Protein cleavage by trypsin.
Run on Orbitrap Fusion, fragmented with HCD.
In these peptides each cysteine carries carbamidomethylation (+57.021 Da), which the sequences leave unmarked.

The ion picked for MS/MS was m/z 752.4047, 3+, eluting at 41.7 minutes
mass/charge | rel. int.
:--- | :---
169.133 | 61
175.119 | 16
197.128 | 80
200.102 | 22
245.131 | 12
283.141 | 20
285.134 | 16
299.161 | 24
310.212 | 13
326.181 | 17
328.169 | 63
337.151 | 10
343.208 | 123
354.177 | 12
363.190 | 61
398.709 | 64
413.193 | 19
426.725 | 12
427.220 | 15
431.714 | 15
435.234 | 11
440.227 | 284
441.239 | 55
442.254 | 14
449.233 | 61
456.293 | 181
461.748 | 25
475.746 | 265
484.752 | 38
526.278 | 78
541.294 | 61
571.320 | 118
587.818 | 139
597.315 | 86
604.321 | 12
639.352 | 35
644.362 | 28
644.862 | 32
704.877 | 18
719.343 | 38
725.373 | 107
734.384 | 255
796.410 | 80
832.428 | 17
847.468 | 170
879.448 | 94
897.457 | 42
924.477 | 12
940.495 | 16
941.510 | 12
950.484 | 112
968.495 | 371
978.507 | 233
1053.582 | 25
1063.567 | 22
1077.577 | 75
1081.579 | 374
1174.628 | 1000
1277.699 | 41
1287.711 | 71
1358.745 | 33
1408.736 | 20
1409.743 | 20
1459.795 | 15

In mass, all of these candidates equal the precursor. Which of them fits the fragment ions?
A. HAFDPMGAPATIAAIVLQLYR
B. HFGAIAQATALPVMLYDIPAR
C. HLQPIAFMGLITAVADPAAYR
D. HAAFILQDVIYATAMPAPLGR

Candidate B. Matches (b and y ions) = 1 for A, 33 for B, 1 for C and 1 for D.

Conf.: secure, 99%
Assignments: 1174.628 = y10, 1081.579 = b11, 968.495 = b10, 440.227 = b9-18^2+, 475.746 = b10-18^2+, 734.384 = y6, 978.507 = y8, 456.293 = y4, 847.468 = y7, 587.818 = y10^2+, 343.208 = y3, 571.320 = y5, 950.484 = b10-18, 725.373 = b7, 879.448 = b9-18, 597.315 = b6, 197.128 = internal PV, 796.410 = b8, 526.278 = b5, 1077.577 = y9, 1287.711 = y11, 398.709 = b8^2+, 328.169 = internal PVM, 449.233 = b9^2+, 363.190 = b7^2+, 169.133 = internal PV-28, 541.294 = b11^2+, 897.457 = b9, 1277.699 = b13, 484.752 = b10^2+, 719.343 = internal PVMLYD, 639.352 = b13^2+, 1358.745 = y12, 644.862 = y11^2+ M+1, 644.362 = y11^2+, 1053.582 = a11, 299.161 = b6^2+, 200.102 = internal AQ, 1063.567 = b11-18, 1409.743 = b14 M+1, 1408.736 = b14, 413.193 = b4, 704.877 = b14^2+, 326.181 = y3-17, 175.119 = y1, 285.134 = b2, 940.495 = a10, 1459.795 = y13, 310.212 = internal LPV, 245.131 = internal ML